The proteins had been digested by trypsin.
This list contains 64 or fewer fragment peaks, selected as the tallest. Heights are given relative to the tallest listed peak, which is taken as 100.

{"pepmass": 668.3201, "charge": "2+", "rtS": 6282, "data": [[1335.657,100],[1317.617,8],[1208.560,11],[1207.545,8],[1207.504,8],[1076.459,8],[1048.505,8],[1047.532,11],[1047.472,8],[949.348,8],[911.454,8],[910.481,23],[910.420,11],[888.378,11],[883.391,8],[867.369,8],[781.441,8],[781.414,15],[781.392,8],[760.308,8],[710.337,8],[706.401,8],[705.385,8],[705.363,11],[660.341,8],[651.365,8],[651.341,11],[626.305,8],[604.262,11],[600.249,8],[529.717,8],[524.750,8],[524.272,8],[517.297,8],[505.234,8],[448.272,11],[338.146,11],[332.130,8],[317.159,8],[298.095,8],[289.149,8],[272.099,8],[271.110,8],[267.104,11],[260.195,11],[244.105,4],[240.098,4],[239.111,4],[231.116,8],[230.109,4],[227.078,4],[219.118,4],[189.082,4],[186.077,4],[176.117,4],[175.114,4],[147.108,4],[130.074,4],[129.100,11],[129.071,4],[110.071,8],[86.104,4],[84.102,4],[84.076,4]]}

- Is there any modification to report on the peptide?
  Yes, modified as follows: carbamidomethylation on C2.

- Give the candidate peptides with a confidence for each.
  KC(cam)HEAFDSTLK
Reliability: 99%
Runners-up: n/a

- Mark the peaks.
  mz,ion
110.071,imm. H
129.100,y1-H2O+
147.108,y1+
260.195,y2+
272.099,b2-NH3+
338.146,internal HEA
448.272,y4+
524.272,y9++
529.717,b9-H2O++
604.262,y10++
781.414,y7+
888.378,b7+
910.481,y8+
1047.532,y9+
1076.459,b9+
1207.545,y10+
1335.657,parent+

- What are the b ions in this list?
  b7 and b9.

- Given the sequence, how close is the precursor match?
  Since the calculated m/z is 668.3217, the error works out to -2.4 ppm.